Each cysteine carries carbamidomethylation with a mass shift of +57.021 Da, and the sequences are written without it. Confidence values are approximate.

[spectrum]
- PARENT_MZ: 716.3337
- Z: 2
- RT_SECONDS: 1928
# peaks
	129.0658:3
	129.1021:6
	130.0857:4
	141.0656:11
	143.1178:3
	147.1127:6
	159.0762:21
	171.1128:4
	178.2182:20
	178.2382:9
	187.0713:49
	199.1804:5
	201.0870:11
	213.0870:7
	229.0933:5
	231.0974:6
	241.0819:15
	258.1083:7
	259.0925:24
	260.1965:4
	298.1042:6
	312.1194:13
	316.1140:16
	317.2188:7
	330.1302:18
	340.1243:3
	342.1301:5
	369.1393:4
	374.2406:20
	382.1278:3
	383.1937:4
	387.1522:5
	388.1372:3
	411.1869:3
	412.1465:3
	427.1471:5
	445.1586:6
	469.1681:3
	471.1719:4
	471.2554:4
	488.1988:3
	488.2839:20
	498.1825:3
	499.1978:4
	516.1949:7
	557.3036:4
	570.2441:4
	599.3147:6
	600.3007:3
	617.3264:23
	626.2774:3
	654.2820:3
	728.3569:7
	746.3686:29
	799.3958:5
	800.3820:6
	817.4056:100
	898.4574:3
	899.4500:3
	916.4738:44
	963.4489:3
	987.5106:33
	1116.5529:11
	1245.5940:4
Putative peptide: GEEEAVAEENGGLK
Estimated confidence: confident
Modifications: none | Molecular formula: C58H94N16O26 | Monoisotopic mass: 1430.6525 Da | Intensity explained: 82% | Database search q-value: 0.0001 | Measured neutral mass: 1430.653 Da
Assignments: 129.10 = y1-H2O, 130.09 = y1-NH3, 143.12 = int. AV-CO, 147.11 = y1, 159.08 = a2, 171.11 = int. AV, 187.07 = b2, 201.09 = int. EA, 229.09 = int. NGG, 231.10 = int. EE-CO, 241.08 = int. EE-H2O, 259.09 = int. EE, 260.20 = y2, 298.10 = b3-H2O, 312.12 = int. EEA-H2O, 316.11 = b3, 317.22 = y3, 330.13 = int. EEA, 374.24 = y4, 388.14 = int. EEE, 427.15 = b4-H2O, 445.16 = b4, 471.26 = y5-NH3, 488.20 = a5, 488.28 = y5, 498.18 = b5-H2O, 516.19 = b5, 599.31 = y6-H2O, 600.30 = y6-NH3, 617.33 = y6, 728.36 = y7-H2O, 746.37 = y7, 799.40 = y8-H2O, 800.38 = y8-NH3, 817.41 = y8, 898.46 = y9-H2O, 899.45 = y9-NH3, 916.47 = y9, 987.51 = y10, 1116.55 = y11, 1245.59 = y12

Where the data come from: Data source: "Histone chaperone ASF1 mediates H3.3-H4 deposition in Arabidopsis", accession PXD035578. The sample was taken from Arabidopsis thaliana. Recorded for this sample: strain: Col-0; method: IP-MS, 140 min gradient, Orbitrap. The peptides result from digestion with trypsin. Fragmentation was done with HCD.